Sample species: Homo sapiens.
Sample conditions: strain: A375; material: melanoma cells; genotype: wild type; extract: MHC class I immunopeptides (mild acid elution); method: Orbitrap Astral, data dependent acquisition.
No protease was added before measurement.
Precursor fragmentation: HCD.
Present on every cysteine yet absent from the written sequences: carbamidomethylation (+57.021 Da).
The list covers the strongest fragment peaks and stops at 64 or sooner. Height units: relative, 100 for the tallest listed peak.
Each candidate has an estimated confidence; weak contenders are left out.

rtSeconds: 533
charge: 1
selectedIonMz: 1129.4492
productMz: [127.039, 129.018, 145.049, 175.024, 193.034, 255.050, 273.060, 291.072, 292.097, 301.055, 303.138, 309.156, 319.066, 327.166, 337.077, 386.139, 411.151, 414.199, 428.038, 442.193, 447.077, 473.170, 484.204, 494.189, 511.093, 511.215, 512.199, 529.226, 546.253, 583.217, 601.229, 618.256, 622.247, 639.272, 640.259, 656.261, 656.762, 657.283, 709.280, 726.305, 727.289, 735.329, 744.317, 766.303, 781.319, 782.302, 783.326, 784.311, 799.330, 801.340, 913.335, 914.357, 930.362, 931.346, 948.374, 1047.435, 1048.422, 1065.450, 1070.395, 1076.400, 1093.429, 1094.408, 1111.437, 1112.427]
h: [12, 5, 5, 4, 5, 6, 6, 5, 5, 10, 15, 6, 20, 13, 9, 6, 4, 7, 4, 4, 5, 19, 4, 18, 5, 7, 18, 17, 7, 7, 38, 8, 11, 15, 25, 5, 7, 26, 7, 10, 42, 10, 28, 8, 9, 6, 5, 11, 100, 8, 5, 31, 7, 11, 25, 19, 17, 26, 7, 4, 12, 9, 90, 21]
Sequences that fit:
  QSDPTQSGM[Oxidation]Y (very high, 99%)
Modified residues: oxidation on M9; Molecular formula: C45H68N12O20S; Calculated mass: 1128.4394 Da; Intensity explained: 72%; Bonds covered: 7 of 9; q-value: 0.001; Observed mass: 1128.442 Da; Stretches of unproven order: Q1-S2, P4-T5
Ions assigned: 386.139 y3, 473.170 y4, 601.229 y5, 799.330 y7, 914.357 y8, 529.226 b5, 657.283 b6, 744.317 b7, 801.340 b8, 948.374 b9, 583.217 y5-H2O, 735.329 y7-CH4SO, 781.319 y7-H2O, 782.302 y7-NH3, 511.215 b5-H2O, 512.199 b5-NH3, 639.272 b6-H2O, 640.259 b6-NH3, 726.305 b7-H2O, 727.289 b7-NH3, 783.326 b8-H2O, 784.311 b8-NH3, 930.362 b9-H2O, 931.346 b9-NH3, 1065.450 parent-CH4SO, 1111.437 parent-H2O, 1112.427 parent-NH3, 292.097 int SGM[Oxidation], 309.156 int PTQ-H2O, 327.166 int PTQ, 414.199 int PTQS, 442.193 int DPTQ, 618.256 int PTQSGM[Oxidation]